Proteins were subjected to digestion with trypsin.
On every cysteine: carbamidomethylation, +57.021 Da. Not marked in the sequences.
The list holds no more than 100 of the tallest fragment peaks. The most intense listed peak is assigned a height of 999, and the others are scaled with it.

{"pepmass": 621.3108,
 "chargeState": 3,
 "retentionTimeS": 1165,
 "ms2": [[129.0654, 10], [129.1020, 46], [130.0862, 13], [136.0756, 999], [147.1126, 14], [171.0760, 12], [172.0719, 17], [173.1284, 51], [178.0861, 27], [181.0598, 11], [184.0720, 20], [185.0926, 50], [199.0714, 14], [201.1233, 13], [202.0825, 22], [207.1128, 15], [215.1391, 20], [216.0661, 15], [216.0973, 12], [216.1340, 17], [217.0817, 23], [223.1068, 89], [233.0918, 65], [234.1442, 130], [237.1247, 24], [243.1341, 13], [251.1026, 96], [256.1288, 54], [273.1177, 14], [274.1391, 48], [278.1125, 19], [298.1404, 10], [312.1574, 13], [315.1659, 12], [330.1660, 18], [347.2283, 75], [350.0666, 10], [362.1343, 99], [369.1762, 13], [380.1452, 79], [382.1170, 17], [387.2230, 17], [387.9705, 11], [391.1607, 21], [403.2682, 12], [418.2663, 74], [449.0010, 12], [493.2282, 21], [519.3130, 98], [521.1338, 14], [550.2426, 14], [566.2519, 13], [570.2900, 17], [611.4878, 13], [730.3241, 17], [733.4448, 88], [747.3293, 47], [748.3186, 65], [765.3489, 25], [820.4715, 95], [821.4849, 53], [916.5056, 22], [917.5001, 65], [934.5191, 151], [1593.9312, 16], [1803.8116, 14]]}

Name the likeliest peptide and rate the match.
1) YSELGNTYNSITTALSK (99%)

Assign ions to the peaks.
129.1020: y1-18
130.0862: y1-17
136.0756: immonium Y
147.1126: y1
172.0719: GN internal
184.0720: NS-18 internal
199.0714: SE-18 internal
201.1233: y4-17^2+
202.0825: NS internal
215.1391: IT internal
216.0973: NT internal
216.1340: y2-18
217.0817: SE internal
223.1068: a2
233.0918: b2-18
234.1442: y2
243.1341: EL internal
251.1026: b2
256.1288: TTA-18 internal
273.1177: GNT internal
274.1391: TTA internal
278.1125: YN internal
312.1574: SEL-18 internal
315.1659: NSI internal
330.1660: SEL internal
347.2283: y3
362.1343: b3-18
380.1452: b3
387.2230: ITTA internal
418.2663: y4
493.2282: b4
519.3130: y5
733.4448: y7
747.3293: b7-18
748.3186: b7-17
820.4715: y8
916.5056: y9-18
917.5001: y9-17
934.5191: y9

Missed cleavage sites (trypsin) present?
Count: 0.

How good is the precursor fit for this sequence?
The calculated m/z equals 621.3108; accordingly, the error equals 0.0 ppm.

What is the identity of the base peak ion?
m/z 136.0756 is due to immonium Y, that is, the immonium ion of tyrosine.